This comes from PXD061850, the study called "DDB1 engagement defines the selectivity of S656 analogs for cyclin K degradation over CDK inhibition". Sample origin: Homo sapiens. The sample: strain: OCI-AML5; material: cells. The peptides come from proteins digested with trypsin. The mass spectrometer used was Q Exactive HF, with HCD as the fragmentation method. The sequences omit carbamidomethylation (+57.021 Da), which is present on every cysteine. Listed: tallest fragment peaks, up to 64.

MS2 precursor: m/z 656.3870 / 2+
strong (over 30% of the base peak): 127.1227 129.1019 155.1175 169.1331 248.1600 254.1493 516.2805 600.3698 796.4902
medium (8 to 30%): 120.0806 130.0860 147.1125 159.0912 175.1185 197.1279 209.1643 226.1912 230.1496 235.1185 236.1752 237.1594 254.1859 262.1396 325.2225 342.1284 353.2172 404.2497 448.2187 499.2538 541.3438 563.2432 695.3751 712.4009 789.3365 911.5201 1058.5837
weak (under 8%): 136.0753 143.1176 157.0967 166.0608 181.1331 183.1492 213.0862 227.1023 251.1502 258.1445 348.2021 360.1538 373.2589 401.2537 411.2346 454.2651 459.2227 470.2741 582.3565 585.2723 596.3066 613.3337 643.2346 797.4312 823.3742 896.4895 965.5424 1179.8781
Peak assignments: immonium F 120.0806; a1 127.1227; y1-H2O 129.1019; y1-NH3 130.0860; y1 147.1125; b1 155.1175; internal-VG 157.0967; internal-PV-CO 169.1331; internal-PV 197.1279; internal-DP 213.0862; a2 226.1912; y2-H2O 230.1496; b2-H2O 236.1752; b2-NH3 237.1594; y2 248.1600; internal-PVG 254.1493; b2 254.1859; internal-GVT 258.1445; internal-VPVG 353.2172; internal-FDP 360.1538; a3 373.2589; b3 401.2537; y4 404.2497; internal-PVGVT 454.2651; internal-VFDP 459.2227; b4-NH3 499.2538; b4 516.2805; y6-H2O 582.3565; b5-NH3 596.3066; y6 600.3698; b5 613.3337; b6-NH3 695.3751; b6 712.4009; y8 796.4902; y9 911.5201; b9 965.5424; y10 1058.5837
Possible sequences: {"[Delta:H(2)C(2)]-KVFDPVPVGVTK": 0.90}
Calculated monoisotopic mass: 1310.7598 Da
Share of listed intensity explained: 76%
Protein: ATP-dependent RNA helicase A (DHX9, Q08211)
Order not fixed by the main ion series: P7-V8